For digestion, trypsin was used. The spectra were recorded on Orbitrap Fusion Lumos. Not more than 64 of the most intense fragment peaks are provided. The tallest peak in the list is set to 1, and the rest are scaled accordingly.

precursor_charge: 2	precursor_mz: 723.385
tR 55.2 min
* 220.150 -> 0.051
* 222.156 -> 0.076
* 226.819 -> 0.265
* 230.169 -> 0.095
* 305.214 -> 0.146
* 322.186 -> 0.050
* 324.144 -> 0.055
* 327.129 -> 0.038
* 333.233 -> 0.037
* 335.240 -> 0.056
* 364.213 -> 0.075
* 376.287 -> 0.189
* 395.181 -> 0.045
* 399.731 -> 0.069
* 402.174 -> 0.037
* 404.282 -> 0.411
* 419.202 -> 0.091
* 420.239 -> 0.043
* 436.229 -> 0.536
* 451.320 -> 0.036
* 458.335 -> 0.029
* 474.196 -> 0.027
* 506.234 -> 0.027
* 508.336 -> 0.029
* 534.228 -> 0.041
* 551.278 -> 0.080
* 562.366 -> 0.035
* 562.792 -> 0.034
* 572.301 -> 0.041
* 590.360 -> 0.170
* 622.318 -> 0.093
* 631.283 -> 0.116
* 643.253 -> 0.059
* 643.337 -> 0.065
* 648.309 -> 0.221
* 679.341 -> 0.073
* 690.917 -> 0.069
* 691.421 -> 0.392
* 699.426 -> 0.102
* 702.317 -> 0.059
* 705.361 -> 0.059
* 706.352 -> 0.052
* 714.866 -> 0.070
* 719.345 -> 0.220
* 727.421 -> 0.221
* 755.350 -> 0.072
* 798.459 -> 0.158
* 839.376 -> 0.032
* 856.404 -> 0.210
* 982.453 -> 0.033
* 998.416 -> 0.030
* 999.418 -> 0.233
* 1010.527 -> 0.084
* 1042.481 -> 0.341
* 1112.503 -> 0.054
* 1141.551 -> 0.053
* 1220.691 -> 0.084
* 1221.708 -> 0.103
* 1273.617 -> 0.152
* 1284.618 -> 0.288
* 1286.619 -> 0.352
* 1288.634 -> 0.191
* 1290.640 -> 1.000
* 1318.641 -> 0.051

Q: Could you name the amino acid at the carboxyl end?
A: Arginine (R)

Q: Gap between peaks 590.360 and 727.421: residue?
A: With a residue mass of 137.059, histidine (H) matches the gap of 137.061.

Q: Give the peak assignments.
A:
322.186,y2
436.229,y3
648.309,y5
719.345,y6
856.404,y7
1042.481,y8
404.282,b1
590.360,b2
727.421,b3
798.459,b4
399.731,b4²⁺
1010.527,b6
562.792,b7²⁺
419.202,y3-NH3
534.228,y4-NH3
631.283,y5-NH3
702.317,y6-NH3
839.376,y7-NH3
376.287,a1
562.366,a2
699.426,a3
714.866,precursor-NH3²⁺
324.144,internal WH
327.129,internal PDN
395.181,internal WHA
474.196,internal PDNF
305.214,whole tag

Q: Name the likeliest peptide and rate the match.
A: [TMTpro]-VWHAPDNFR
Estimated confidence: 99%